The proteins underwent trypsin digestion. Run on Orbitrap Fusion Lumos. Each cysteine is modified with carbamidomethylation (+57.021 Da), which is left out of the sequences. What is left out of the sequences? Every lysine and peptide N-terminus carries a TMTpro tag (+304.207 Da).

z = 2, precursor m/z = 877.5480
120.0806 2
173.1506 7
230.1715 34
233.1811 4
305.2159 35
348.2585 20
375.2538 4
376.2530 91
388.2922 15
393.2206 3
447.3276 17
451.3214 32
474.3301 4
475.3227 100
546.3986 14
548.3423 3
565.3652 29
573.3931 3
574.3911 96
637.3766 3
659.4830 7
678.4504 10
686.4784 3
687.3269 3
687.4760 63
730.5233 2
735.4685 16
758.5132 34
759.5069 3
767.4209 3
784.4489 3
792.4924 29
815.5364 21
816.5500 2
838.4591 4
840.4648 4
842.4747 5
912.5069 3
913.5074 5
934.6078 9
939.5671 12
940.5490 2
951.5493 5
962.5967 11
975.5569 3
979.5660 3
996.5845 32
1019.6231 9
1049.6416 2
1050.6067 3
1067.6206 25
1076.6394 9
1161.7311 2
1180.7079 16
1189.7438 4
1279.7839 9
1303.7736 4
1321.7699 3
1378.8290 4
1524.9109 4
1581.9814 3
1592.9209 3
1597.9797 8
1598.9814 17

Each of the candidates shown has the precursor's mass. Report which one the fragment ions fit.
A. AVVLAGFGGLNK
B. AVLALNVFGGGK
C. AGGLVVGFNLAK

A; AVVLAGFGGLNK.

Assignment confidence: 99%
Matched peaks: 451.32 (y1); 565.37 (y2); 678.45 (y3); 735.47 (y4); 792.49 (y5); 939.57 (y6); 996.58 (y7); 1067.62 (y8); 1180.71 (y9); 1279.78 (y10); 376.25 (b1); 475.32 (b2); 574.39 (b3); 687.48 (b4); 758.51 (b5); 815.54 (b6); 962.60 (b7); 1019.62 (b8); 1076.64 (b9); 1303.77 (b11); 548.34 (y2-NH3); 979.57 (y7-NH3); 348.26 (a1); 447.33 (a2); 546.40 (a3); 659.48 (a4); 934.61 (a7); 120.08 (immonium F); 305.22 (cleaved tag)